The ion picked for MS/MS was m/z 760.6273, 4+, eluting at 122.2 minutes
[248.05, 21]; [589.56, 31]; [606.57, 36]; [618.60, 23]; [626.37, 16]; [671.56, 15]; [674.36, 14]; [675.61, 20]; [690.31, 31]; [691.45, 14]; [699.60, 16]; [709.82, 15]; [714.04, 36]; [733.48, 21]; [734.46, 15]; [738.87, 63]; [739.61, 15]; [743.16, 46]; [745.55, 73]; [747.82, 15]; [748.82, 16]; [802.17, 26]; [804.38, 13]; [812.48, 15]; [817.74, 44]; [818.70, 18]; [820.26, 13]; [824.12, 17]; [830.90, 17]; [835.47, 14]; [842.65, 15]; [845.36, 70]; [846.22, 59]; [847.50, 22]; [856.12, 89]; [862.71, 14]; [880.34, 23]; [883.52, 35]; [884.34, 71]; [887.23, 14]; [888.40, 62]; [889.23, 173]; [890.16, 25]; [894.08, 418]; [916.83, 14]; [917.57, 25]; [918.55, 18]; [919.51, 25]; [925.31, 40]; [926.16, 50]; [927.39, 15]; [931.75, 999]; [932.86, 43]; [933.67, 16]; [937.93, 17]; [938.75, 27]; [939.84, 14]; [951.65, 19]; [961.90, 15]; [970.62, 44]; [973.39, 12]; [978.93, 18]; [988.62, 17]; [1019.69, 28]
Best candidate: SC[+57.0215]LNDC[+57.0215]YDK[+8.0142]VSSIYDHLVK[+8.0142]EESLIK[+8.0142]
Posterior probability: 99%
Runners-up: n/a
Mods: carbamidomethylation on C2, carbamidomethylation on C6, a heavy SILAC label on K9, a heavy SILAC label on K19 and a heavy SILAC label on K25 | Chemical formula: C112[13C]18H207N27[15N]6O45S2 | Precursor mass error: +0.3 ppm | Bond coverage: 8 of 24 | Protein match: 6-phosphogluconate dehydrogenase, decarboxylating (NWMN_2201, A0A0H3KID5) | Protein positions: 167-191 | Protein's organism: Staphylococcus aureus | Order not fixed by the main ion series: S1-C2, D5-K9, Y14-D15, H16-K25
Annotated peaks: 606.57 -> y10^2 | 745.55 -> y12^2 | 802.17 -> y13^2 | 889.23 -> y15^2 | 938.75 -> y16^2 | 856.12 -> y21^3 | 894.08 -> y22^3 | 931.75 -> y23^3 | 248.05 -> b2

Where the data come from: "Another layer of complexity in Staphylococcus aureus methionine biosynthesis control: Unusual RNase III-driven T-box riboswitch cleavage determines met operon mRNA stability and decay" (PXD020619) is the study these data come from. The sample was obtained from Staphylococcus aureus subsp. aureus str. Newman. The study examines how a T-box riboswitch and RNase III/RNase J-mediated RNA decay control the methionine biosynthesis operon metICFE-mdh in Staphylococcus aureus. For proteomics, bacteria grown in chemically defined medium without methionine were given methionine and sampled over time, both for label-free protein quantification and for protein half-life determination by a SILAC-style heavy/light arginine and lysine medium switch. The proteins underwent trypsin digestion. Fragmentation technique: CID. Fragment tolerance: 0.5 m/z.